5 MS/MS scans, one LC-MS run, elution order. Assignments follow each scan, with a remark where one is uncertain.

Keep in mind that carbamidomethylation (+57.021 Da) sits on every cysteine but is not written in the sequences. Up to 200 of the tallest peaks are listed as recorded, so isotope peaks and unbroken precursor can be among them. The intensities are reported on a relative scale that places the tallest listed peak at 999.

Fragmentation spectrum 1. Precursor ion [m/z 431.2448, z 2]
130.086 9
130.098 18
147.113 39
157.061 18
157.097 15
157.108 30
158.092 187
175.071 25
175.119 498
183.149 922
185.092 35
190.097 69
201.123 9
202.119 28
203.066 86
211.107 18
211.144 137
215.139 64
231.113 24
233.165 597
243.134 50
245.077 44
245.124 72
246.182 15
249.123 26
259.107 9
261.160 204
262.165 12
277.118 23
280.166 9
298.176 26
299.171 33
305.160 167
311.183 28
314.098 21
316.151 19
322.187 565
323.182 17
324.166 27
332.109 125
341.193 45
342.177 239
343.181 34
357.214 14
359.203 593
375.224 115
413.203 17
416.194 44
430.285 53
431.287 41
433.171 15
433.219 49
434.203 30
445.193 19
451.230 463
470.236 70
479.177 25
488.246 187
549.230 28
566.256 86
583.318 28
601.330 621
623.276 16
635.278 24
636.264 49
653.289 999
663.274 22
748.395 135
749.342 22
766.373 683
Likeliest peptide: LFLEPSR - 0.90
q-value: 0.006
Protein: Plasminogen (PLG, P80010)
Protein positions: 185-191
Stretches of unproven order: P5-S6
Fragment matches: 157.108 y_1-H2O+, 158.092 y_1-NH3+, 175.119 y_1+, 233.165 a_2+, 245.124 y_2-NH3+, 261.160 b_2+, 262.165 b_2+ iso1, 341.193 y_3-H2O+, 342.177 y_3-NH3+, 343.181 y_3-NH3+ iso1, 359.203 y_3+, 470.236 y_4-H2O+, 488.246 y_4+, 583.318 y_5-H2O+, 601.330 y_5+, 748.395 y_6+

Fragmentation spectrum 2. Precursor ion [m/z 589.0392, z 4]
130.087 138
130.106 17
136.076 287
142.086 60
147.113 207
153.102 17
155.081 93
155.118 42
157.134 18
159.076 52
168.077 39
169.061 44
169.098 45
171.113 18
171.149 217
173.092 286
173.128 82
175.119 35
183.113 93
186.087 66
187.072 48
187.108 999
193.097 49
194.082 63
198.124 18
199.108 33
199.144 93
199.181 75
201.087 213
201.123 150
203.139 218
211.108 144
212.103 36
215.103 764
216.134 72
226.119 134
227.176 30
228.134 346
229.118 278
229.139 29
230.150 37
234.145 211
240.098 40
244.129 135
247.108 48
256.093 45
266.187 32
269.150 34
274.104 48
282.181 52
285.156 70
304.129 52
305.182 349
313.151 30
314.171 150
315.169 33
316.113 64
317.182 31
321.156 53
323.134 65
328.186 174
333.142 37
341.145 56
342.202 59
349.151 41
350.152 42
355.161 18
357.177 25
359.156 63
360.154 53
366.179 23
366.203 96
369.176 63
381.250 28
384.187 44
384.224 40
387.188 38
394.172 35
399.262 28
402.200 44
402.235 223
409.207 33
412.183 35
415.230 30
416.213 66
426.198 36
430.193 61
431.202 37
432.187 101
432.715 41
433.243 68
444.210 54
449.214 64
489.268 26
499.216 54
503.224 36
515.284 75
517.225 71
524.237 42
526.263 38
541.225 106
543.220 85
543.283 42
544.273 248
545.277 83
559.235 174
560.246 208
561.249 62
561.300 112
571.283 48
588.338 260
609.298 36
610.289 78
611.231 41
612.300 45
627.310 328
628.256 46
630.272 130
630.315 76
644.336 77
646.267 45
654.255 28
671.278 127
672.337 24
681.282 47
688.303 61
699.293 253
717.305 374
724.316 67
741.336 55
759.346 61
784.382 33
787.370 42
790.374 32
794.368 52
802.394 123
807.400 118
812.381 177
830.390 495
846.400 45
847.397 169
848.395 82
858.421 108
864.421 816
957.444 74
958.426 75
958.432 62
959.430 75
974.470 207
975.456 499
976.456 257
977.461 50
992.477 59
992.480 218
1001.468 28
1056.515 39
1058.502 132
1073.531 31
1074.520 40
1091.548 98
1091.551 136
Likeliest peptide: unassigned

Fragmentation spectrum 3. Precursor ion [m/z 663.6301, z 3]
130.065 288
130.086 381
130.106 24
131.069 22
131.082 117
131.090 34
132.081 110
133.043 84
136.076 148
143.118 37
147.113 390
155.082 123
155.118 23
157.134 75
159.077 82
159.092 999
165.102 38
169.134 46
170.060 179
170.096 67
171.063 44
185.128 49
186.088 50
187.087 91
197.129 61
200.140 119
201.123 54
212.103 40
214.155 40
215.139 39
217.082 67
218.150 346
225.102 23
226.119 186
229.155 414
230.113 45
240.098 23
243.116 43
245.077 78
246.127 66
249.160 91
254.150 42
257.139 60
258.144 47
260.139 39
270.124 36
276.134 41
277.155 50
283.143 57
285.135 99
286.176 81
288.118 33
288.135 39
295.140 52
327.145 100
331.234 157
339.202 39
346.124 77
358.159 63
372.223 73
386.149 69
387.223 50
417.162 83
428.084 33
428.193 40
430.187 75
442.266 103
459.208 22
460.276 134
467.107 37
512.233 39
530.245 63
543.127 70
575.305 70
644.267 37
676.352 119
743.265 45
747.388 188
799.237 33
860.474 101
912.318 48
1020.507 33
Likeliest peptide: unidentified

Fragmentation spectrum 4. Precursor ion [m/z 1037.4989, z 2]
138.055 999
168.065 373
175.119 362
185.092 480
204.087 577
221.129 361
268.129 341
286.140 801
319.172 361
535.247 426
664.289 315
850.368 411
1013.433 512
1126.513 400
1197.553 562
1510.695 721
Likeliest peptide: TTTFLGQQALYWESEGSR - 0.99
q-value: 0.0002
Protein: ADAM metallopeptidase with thrombospondin type 1 motif 13 (ADAMTS13, A0A9L0SAN3)
Protein positions: 1558-1575
Stretches of unproven order: T1-L5, G6-Q8, S14-E15, G16-S17
Fragment matches: 175.119 y_1+, 185.092 b_2-H2O+, 286.140 b_3-H2O+, 319.172 y_3+, 535.247 y_5+, 664.289 y_6+, 850.368 y_7+, 1013.433 y_8+, 1126.513 y_9+, 1197.553 y_10+, 1510.695 y_13+

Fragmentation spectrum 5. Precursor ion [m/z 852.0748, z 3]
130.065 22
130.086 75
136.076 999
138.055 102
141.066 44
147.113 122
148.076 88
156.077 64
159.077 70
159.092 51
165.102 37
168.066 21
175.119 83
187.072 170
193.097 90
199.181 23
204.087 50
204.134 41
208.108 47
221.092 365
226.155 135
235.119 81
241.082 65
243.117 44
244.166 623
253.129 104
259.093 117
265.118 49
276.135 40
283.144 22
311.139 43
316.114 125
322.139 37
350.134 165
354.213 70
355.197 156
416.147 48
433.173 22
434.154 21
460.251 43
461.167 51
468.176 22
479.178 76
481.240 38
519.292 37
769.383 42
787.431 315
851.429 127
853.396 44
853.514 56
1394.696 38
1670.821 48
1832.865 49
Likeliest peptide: YGEEYGELTRPDITFTYFQPK - 0.90
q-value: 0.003
Protein: ADAM metallopeptidase with thrombospondin type 1 motif 13 (ADAMTS13, A0A9L0SAN3)
Protein positions: 797-817
Stretches of unproven order: Y1-G2, Y5-Y17, F18-Q19
Fragment matches: 130.086 y_1-NH3+, 136.076 immonium Y, 147.113 y_1+, 159.077 internal GE-CO, 187.072 internal GE, 193.097 a_2+, 221.092 b_2+, 226.155 y_2-H2O+, 241.082 internal EE-H2O, 244.166 y_2+, 259.093 internal EE, 265.118 internal TY, 276.135 internal FQ, 283.144 internal YF-CO, 311.139 internal YF, 316.114 internal GEE, 322.139 a_3+, 350.134 b_3+, 354.213 y_3-H2O+, 355.197 y_3-NH3+, 461.167 b_4-H2O+, 479.178 b_4+, 519.292 y_4+

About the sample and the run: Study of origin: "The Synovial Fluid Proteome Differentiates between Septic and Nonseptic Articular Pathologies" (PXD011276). The sample was obtained from Equus caballus. Sample details: material: synovial fluid; health: osteochondrosis; extract: ProteoMiner low-abundance protein enrichment, on-bead tryptic digest. The sample was digested using trypsin. The spectra were recorded on Q Exactive.